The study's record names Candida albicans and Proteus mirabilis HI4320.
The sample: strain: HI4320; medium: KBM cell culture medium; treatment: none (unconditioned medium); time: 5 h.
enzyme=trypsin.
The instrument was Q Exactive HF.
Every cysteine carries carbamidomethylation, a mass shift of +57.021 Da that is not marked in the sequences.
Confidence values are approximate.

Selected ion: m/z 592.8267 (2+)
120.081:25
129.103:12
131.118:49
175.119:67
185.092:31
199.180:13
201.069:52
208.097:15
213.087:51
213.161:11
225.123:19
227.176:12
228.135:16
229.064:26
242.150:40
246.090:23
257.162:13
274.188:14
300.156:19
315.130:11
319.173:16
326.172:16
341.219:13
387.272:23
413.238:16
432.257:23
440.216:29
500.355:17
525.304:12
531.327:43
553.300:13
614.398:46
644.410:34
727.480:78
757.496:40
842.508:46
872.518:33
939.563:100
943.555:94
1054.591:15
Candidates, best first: {"MNPDLNIIVR": "99%"}
Molecular formula: C51H89N15O15S | Monoisotopic mass: 1183.6383 Da | Error: +0.4 ppm | Bond coverage: 8 of 9 | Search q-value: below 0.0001
Peak labels: y1 at 175.119, b2-NH3 at 229.064, b2 at 246.090, y2-NH3 at 257.162, y2 at 274.188, internal PDL at 326.172, internal LNI at 341.219, y3 at 387.272, internal NPDL at 440.216, y4 at 500.355, internal PDLNI at 553.300, y5 at 614.398, y6 at 727.480, y7 at 842.508, y8 at 939.563
Likely also present: IQADLIVIGSR, 2+, precursor 592.85. Ions: b2 at 242.150, y3 at 319.173, y4 at 432.257, y5 at 531.327, y6 at 644.410, y7 at 757.496, y8 at 872.518, y9 at 943.555